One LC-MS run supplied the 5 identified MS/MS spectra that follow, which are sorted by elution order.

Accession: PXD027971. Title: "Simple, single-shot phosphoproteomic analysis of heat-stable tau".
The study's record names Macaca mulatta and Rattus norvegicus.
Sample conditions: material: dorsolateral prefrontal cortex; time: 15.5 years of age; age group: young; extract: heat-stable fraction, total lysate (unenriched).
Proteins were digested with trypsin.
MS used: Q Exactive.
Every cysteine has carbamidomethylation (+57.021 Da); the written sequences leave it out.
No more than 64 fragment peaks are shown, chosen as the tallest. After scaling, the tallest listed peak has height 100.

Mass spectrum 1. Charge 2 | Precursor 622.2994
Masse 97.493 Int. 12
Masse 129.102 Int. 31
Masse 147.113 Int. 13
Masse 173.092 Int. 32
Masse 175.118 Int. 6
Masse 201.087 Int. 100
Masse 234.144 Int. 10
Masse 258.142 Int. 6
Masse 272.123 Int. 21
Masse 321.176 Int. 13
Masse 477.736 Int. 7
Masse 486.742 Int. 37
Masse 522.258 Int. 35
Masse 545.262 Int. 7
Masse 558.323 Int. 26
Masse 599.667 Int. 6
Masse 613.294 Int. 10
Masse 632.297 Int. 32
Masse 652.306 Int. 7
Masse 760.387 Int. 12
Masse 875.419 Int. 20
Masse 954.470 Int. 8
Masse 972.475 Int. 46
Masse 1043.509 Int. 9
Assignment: AEAPDKSSHSSK, probability 99%
Peak annotations:
Masse 97.493 Int. 12 (?)
Masse 129.102 Int. 31 (y(1)-18)
Masse 147.113 Int. 13 (y(1))
Masse 173.092 Int. 32 (a(2))
Masse 175.118 Int. 6 (?)
Masse 201.087 Int. 100 (b(2))
Masse 234.144 Int. 10 (y(2))
Masse 258.142 Int. 6 (?)
Masse 272.123 Int. 21 (b(3))
Masse 321.176 Int. 13 (y(3))
Masse 477.736 Int. 7 (y(9)-18(2+))
Masse 486.742 Int. 37 (y(9)(2+))
Masse 522.258 Int. 35 (y(10)(2+))
Masse 545.262 Int. 7 (y(5))
Masse 558.323 Int. 26 (?)
Masse 599.667 Int. 6 (?)
Masse 613.294 Int. 10 (precursor-18(2+))
Masse 632.297 Int. 32 (y(6))
Masse 652.306 Int. 7 (internal-PDKSSH)
Masse 760.387 Int. 12 (y(7))
Masse 875.419 Int. 20 (y(8))
Masse 954.470 Int. 8 (y(9)-18)
Masse 972.475 Int. 46 (y(9))
Masse 1043.509 Int. 9 (y(10))

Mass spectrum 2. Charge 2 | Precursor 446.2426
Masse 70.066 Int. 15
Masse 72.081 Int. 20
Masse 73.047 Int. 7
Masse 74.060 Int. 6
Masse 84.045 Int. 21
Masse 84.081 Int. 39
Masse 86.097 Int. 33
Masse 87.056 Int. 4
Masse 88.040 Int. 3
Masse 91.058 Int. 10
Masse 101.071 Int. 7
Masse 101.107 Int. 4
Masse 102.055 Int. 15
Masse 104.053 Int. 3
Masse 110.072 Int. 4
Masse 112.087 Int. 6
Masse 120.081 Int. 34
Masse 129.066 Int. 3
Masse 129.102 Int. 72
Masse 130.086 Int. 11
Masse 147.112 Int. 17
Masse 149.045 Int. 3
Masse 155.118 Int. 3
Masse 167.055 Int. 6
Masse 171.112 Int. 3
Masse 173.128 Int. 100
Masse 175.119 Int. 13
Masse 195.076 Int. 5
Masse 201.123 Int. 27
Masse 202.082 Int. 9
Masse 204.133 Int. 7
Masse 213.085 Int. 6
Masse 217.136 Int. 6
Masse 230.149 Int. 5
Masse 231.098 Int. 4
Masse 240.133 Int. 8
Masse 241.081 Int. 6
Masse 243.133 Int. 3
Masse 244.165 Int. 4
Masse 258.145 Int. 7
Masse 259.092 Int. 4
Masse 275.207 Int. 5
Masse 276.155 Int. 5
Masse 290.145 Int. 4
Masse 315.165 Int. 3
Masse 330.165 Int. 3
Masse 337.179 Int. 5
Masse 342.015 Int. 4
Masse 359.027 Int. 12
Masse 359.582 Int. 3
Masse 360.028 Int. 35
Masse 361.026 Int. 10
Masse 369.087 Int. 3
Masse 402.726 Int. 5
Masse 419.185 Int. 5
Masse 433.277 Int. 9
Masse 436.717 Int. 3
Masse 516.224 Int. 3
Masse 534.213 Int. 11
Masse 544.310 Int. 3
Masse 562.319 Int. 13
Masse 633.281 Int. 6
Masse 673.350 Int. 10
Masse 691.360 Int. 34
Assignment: SLEEGTKK, probability 99%
Peak annotations:
Masse 70.066 Int. 15 (?)
Masse 72.081 Int. 20 (?)
Masse 73.047 Int. 7 (?)
Masse 74.060 Int. 6 (Imm-T)
Masse 84.045 Int. 21 (Imm-E-18)
Masse 84.081 Int. 39 (Imm-K-17)
Masse 86.097 Int. 33 (Imm-L/I)
Masse 87.056 Int. 4 (?)
Masse 88.040 Int. 3 (?)
Masse 91.058 Int. 10 (?)
Masse 101.071 Int. 7 (?)
Masse 101.107 Int. 4 (Imm-K)
Masse 102.055 Int. 15 (Imm-E)
Masse 104.053 Int. 3 (?)
Masse 110.072 Int. 4 (?)
Masse 112.087 Int. 6 (?)
Masse 120.081 Int. 34 (?)
Masse 129.066 Int. 3 (?)
Masse 129.102 Int. 72 (y(1)-18)
Masse 130.086 Int. 11 (y(1)-17)
Masse 147.112 Int. 17 (y(1))
Masse 149.045 Int. 3 (?)
Masse 155.118 Int. 3 (?)
Masse 167.055 Int. 6 (?)
Masse 171.112 Int. 3 (?)
Masse 173.128 Int. 100 (a(2))
Masse 175.119 Int. 13 (?)
Masse 195.076 Int. 5 (?)
Masse 201.123 Int. 27 (b(2))
Masse 202.082 Int. 9 (?)
Masse 204.133 Int. 7 (?)
Masse 213.085 Int. 6 (?)
Masse 217.136 Int. 6 (?)
Masse 230.149 Int. 5 (?)
Masse 231.098 Int. 4 (?)
Masse 240.133 Int. 8 (?)
Masse 241.081 Int. 6 (?)
Masse 243.133 Int. 3 (?)
Masse 244.165 Int. 4 (?)
Masse 258.145 Int. 7 (?)
Masse 259.092 Int. 4 (?)
Masse 275.207 Int. 5 (y(2))
Masse 276.155 Int. 5 (?)
Masse 290.145 Int. 4 (?)
Masse 315.165 Int. 3 (?)
Masse 330.165 Int. 3 (b(3))
Masse 337.179 Int. 5 (y(6)-18(2+))
Masse 342.015 Int. 4 (?)
Masse 359.027 Int. 12 (?)
Masse 359.582 Int. 3 (?)
Masse 360.028 Int. 35 (?)
Masse 361.026 Int. 10 (?)
Masse 369.087 Int. 3 (?)
Masse 402.726 Int. 5 (y(7)(2+))
Masse 419.185 Int. 5 (?)
Masse 433.277 Int. 9 (y(4))
Masse 436.717 Int. 3 (?)
Masse 516.224 Int. 3 (b(5))
Masse 534.213 Int. 11 (?)
Masse 544.310 Int. 3 (y(5)-18)
Masse 562.319 Int. 13 (y(5))
Masse 633.281 Int. 6 (?)
Masse 673.350 Int. 10 (y(6)-18)
Masse 691.360 Int. 34 (y(6))

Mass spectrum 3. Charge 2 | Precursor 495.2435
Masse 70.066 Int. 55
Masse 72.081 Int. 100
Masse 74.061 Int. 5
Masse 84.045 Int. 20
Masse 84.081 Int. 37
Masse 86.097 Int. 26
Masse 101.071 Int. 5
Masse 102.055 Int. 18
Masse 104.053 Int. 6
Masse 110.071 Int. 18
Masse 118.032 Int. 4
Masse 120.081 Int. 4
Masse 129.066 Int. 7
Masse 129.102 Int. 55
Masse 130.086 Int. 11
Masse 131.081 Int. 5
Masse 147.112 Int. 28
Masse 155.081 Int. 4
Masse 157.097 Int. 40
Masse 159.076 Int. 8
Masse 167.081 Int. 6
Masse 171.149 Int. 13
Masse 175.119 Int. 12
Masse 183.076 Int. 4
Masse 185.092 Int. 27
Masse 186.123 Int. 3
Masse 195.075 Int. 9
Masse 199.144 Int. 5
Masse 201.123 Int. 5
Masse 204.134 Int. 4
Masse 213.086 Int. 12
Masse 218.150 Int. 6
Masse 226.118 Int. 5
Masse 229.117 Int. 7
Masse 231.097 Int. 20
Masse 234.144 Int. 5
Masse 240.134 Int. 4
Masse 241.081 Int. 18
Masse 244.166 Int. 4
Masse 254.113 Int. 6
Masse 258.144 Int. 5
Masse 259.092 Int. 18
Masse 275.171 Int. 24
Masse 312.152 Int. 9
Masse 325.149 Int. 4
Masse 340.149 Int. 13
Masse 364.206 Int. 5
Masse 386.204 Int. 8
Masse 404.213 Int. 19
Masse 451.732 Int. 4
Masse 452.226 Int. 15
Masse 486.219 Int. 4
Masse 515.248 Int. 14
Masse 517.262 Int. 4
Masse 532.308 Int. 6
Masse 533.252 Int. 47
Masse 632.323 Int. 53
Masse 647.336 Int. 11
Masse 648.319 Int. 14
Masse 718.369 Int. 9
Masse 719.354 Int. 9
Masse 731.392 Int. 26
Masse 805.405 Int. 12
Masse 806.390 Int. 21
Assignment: EEVVEEGAK, probability 99%
Peak annotations:
Masse 70.066 Int. 55 (?)
Masse 72.081 Int. 100 (Imm-V)
Masse 74.061 Int. 5 (?)
Masse 84.045 Int. 20 (Imm-E-18)
Masse 84.081 Int. 37 (Imm-K-17)
Masse 86.097 Int. 26 (?)
Masse 101.071 Int. 5 (internal-GA-28)
Masse 102.055 Int. 18 (a(1))
Masse 104.053 Int. 6 (?)
Masse 110.071 Int. 18 (?)
Masse 118.032 Int. 4 (?)
Masse 120.081 Int. 4 (?)
Masse 129.066 Int. 7 (internal-GA)
Masse 129.102 Int. 55 (y(1)-18)
Masse 130.086 Int. 11 (y(1)-17)
Masse 131.081 Int. 5 (?)
Masse 147.112 Int. 28 (y(1))
Masse 155.081 Int. 4 (?)
Masse 157.097 Int. 40 (?)
Masse 159.076 Int. 8 (?)
Masse 167.081 Int. 6 (?)
Masse 171.149 Int. 13 (internal-VV-28)
Masse 175.119 Int. 12 (?)
Masse 183.076 Int. 4 (?)
Masse 185.092 Int. 27 (?)
Masse 186.123 Int. 3 (?)
Masse 195.075 Int. 9 (?)
Masse 199.144 Int. 5 (internal-VV)
Masse 201.123 Int. 5 (y(2)-17)
Masse 204.134 Int. 4 (?)
Masse 213.086 Int. 12 (?)
Masse 218.150 Int. 6 (y(2))
Masse 226.118 Int. 5 (?)
Masse 229.117 Int. 7 (internal-EV)
Masse 231.097 Int. 20 (a(2))
Masse 234.144 Int. 5 (?)
Masse 240.134 Int. 4 (?)
Masse 241.081 Int. 18 (b(2)-18)
Masse 244.166 Int. 4 (?)
Masse 254.113 Int. 6 (?)
Masse 258.144 Int. 5 (y(3)-17)
Masse 259.092 Int. 18 (b(2))
Masse 275.171 Int. 24 (y(3))
Masse 312.152 Int. 9 (?)
Masse 325.149 Int. 4 (?)
Masse 340.149 Int. 13 (b(3)-18)
Masse 364.206 Int. 5 (?)
Masse 386.204 Int. 8 (y(4)-18)
Masse 404.213 Int. 19 (y(4))
Masse 451.732 Int. 4 (?)
Masse 452.226 Int. 15 (?)
Masse 486.219 Int. 4 (?)
Masse 515.248 Int. 14 (y(5)-18)
Masse 517.262 Int. 4 (?)
Masse 532.308 Int. 6 (?)
Masse 533.252 Int. 47 (y(5))
Masse 632.323 Int. 53 (y(6))
Masse 647.336 Int. 11 (?)
Masse 648.319 Int. 14 (?)
Masse 718.369 Int. 9 (?)
Masse 719.354 Int. 9 (?)
Masse 731.392 Int. 26 (y(7))
Masse 805.405 Int. 12 (?)
Masse 806.390 Int. 21 (?)

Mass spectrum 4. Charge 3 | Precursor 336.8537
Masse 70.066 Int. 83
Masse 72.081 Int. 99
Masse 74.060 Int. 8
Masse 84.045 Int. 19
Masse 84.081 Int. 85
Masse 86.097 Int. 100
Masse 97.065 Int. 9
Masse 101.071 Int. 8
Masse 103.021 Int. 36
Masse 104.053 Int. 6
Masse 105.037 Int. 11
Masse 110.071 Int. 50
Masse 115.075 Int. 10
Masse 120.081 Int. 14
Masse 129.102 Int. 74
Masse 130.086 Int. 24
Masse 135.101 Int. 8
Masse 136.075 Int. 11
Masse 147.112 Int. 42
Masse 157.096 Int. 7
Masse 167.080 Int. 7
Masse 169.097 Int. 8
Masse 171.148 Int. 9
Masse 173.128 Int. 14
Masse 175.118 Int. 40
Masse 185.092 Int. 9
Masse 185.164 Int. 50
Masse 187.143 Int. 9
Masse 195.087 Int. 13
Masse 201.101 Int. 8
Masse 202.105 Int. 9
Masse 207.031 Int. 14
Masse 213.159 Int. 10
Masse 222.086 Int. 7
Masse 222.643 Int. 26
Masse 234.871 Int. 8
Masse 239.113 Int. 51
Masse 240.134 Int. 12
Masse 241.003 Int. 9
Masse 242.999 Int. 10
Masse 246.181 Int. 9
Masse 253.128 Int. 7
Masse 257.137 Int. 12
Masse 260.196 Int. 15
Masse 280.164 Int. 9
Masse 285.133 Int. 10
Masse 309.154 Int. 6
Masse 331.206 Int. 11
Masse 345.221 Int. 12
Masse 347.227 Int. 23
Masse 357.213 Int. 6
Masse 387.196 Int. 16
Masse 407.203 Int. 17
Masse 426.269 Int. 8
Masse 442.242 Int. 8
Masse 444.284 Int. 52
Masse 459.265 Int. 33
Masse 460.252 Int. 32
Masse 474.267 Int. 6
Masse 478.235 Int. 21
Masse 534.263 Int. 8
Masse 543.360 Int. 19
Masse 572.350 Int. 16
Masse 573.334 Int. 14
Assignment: THPAASPSLK, probability 99%
Peak annotations:
Masse 70.066 Int. 83 (Imm-P)
Masse 72.081 Int. 99 (?)
Masse 74.060 Int. 8 (y(1)(2+))
Masse 84.045 Int. 19 (?)
Masse 84.081 Int. 85 (Imm-K-17)
Masse 86.097 Int. 100 (Imm-L/I)
Masse 97.065 Int. 9 (?)
Masse 101.071 Int. 8 (?)
Masse 103.021 Int. 36 (?)
Masse 104.053 Int. 6 (?)
Masse 105.037 Int. 11 (?)
Masse 110.071 Int. 50 (Imm-H)
Masse 115.075 Int. 10 (?)
Masse 120.081 Int. 14 (?)
Masse 129.102 Int. 74 (y(1)-18)
Masse 130.086 Int. 24 (y(1)-17)
Masse 135.101 Int. 8 (?)
Masse 136.075 Int. 11 (?)
Masse 147.112 Int. 42 (y(1))
Masse 157.096 Int. 7 (?)
Masse 167.080 Int. 7 (?)
Masse 169.097 Int. 8 (?)
Masse 171.148 Int. 9 (?)
Masse 173.128 Int. 14 (?)
Masse 175.118 Int. 40 (?)
Masse 185.092 Int. 9 (?)
Masse 185.164 Int. 50 (?)
Masse 187.143 Int. 9 (?)
Masse 195.087 Int. 13 (?)
Masse 201.101 Int. 8 (?)
Masse 202.105 Int. 9 (?)
Masse 207.031 Int. 14 (?)
Masse 213.159 Int. 10 (?)
Masse 222.086 Int. 7 (?)
Masse 222.643 Int. 26 (y(4)(2+))
Masse 234.871 Int. 8 (?)
Masse 239.113 Int. 51 (b(2))
Masse 240.134 Int. 12 (internal-PAA)
Masse 241.003 Int. 9 (?)
Masse 242.999 Int. 10 (?)
Masse 246.181 Int. 9 (?)
Masse 253.128 Int. 7 (?)
Masse 257.137 Int. 12 (?)
Masse 260.196 Int. 15 (y(2))
Masse 280.164 Int. 9 (?)
Masse 285.133 Int. 10 (?)
Masse 309.154 Int. 6 (?)
Masse 331.206 Int. 11 (?)
Masse 345.221 Int. 12 (?)
Masse 347.227 Int. 23 (y(3))
Masse 357.213 Int. 6 (?)
Masse 387.196 Int. 16 (?)
Masse 407.203 Int. 17 (b(4))
Masse 426.269 Int. 8 (y(4)-18)
Masse 442.242 Int. 8 (?)
Masse 444.284 Int. 52 (y(4))
Masse 459.265 Int. 33 (?)
Masse 460.252 Int. 32 (?)
Masse 474.267 Int. 6 (?)
Masse 478.235 Int. 21 (b(5))
Masse 534.263 Int. 8 (?)
Masse 543.360 Int. 19 (?)
Masse 572.350 Int. 16 (?)
Masse 573.334 Int. 14 (?)

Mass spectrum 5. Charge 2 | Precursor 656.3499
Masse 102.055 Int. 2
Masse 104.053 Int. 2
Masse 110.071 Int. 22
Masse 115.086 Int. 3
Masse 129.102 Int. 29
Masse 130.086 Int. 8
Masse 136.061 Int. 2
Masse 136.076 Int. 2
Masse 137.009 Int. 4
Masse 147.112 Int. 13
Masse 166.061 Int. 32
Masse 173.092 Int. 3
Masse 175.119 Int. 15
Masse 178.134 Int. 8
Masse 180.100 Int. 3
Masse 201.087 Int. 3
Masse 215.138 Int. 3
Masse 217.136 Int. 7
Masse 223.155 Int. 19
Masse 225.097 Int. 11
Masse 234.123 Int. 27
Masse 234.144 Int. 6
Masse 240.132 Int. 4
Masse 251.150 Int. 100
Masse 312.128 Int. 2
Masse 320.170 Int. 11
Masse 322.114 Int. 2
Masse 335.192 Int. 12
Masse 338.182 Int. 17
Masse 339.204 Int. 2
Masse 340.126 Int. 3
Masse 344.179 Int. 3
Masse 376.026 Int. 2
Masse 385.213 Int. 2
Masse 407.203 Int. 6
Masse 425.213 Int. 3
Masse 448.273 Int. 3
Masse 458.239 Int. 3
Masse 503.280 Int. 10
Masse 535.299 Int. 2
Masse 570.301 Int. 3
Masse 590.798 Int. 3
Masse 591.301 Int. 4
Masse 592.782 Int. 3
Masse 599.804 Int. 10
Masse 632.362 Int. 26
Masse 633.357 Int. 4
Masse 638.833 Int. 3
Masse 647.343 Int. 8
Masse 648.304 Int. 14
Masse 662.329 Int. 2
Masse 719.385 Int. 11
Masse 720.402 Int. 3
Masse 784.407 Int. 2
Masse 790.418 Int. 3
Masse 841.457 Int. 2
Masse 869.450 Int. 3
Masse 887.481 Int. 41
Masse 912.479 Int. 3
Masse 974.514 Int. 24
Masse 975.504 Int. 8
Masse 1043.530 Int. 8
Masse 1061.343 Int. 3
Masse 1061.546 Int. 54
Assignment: LHSSPASPSLTSK, probability 99%
Peak annotations:
Masse 102.055 Int. 2 (?)
Masse 104.053 Int. 2 (?)
Masse 110.071 Int. 22 (Imm-H)
Masse 115.086 Int. 3 (?)
Masse 129.102 Int. 29 (y(1)-18)
Masse 130.086 Int. 8 (y(1)-17)
Masse 136.061 Int. 2 (?)
Masse 136.076 Int. 2 (?)
Masse 137.009 Int. 4 (?)
Masse 147.112 Int. 13 (y(1))
Masse 166.061 Int. 32 (?)
Masse 173.092 Int. 3 (?)
Masse 175.119 Int. 15 (?)
Masse 178.134 Int. 8 (?)
Masse 180.100 Int. 3 (?)
Masse 201.087 Int. 3 (?)
Masse 215.138 Int. 3 (internal-LT)
Masse 217.136 Int. 7 (?)
Masse 223.155 Int. 19 (a(2))
Masse 225.097 Int. 11 (internal-HS)
Masse 234.123 Int. 27 (?)
Masse 234.144 Int. 6 (y(2))
Masse 240.132 Int. 4 (?)
Masse 251.150 Int. 100 (b(2))
Masse 312.128 Int. 2 (internal-HSS)
Masse 320.170 Int. 11 (b(3)-18)
Masse 322.114 Int. 2 (?)
Masse 335.192 Int. 12 (y(3))
Masse 338.182 Int. 17 (b(3))
Masse 339.204 Int. 2 (?)
Masse 340.126 Int. 3 (?)
Masse 344.179 Int. 3 (?)
Masse 376.026 Int. 2 (?)
Masse 385.213 Int. 2 (?)
Masse 407.203 Int. 6 (b(4)-18)
Masse 425.213 Int. 3 (b(4))
Masse 448.273 Int. 3 (y(4))
Masse 458.239 Int. 3 (?)
Masse 503.280 Int. 10 (?)
Masse 535.299 Int. 2 (?)
Masse 570.301 Int. 3 (?)
Masse 590.798 Int. 3 (y(12)-18(2+))
Masse 591.301 Int. 4 (y(12)-18(2+) iso1)
Masse 592.782 Int. 3 (?)
Masse 599.804 Int. 10 (y(12)(2+))
Masse 632.362 Int. 26 (y(6))
Masse 633.357 Int. 4 (?)
Masse 638.833 Int. 3 (?)
Masse 647.343 Int. 8 (precursor-18(2+))
Masse 648.304 Int. 14 (?)
Masse 662.329 Int. 2 (b(7)-18)
Masse 719.385 Int. 11 (y(7))
Masse 720.402 Int. 3 (?)
Masse 784.407 Int. 2 (?)
Masse 790.418 Int. 3 (?)
Masse 841.457 Int. 2 (?)
Masse 869.450 Int. 3 (?)
Masse 887.481 Int. 41 (y(9))
Masse 912.479 Int. 3 (?)
Masse 974.514 Int. 24 (y(10))
Masse 975.504 Int. 8 (?)
Masse 1043.530 Int. 8 (y(11)-18)
Masse 1061.343 Int. 3 (?)
Masse 1061.546 Int. 54 (y(11))